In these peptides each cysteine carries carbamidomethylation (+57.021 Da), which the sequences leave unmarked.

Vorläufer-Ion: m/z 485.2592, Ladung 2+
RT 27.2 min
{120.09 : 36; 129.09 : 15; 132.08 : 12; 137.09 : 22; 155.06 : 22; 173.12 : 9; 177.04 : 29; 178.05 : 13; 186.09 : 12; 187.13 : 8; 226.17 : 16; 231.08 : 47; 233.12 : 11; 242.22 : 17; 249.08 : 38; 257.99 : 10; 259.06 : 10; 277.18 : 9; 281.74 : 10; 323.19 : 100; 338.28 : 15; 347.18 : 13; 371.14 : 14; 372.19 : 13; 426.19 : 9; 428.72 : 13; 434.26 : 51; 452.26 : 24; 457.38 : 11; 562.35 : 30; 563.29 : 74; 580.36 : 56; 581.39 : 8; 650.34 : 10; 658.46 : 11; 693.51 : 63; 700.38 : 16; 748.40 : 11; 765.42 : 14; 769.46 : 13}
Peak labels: F immonium = 120.09, y1-H2O = 137.09, y1 = 155.06, y2 = 226.17, a2 = 249.08, b2-H2O = 259.06, b2 = 277.18, y3 = 323.19, y6++ = 347.18, y4 = 452.26, y5-H2O = 562.35, y5-NH3 = 563.29, y5 = 580.36, y5 M+1 = 581.39, y6 = 693.51
Sequence: EFIQEPAK[Label:13C(6)15N(2)], probability 99%
Formula: C38[13C]6H68N8[15N]2O14; Monoisotopic mass: 968.5058 Da; Precursor mass error: -2.1 ppm; Backbone bonds with an ion: 6 of 7; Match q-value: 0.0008; Precursor neutral mass: 968.504 Da

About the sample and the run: The sample was sourced from Homo sapiens. Conditions of this sample: strain: HEK293 Flp-In T-REx; material: whole cell lysate; medium: SILAC DMEM high glucose with 10% dialyzed FBS; time: 72 h after siRNA transfection; silac mix: TRABD siRNA versus non-targeting siRNA. Digested with trypsin. Fragmentation: HCD; instrument: Orbitrap Ascend. MS2 resolution: low (0.5 m/z tolerance).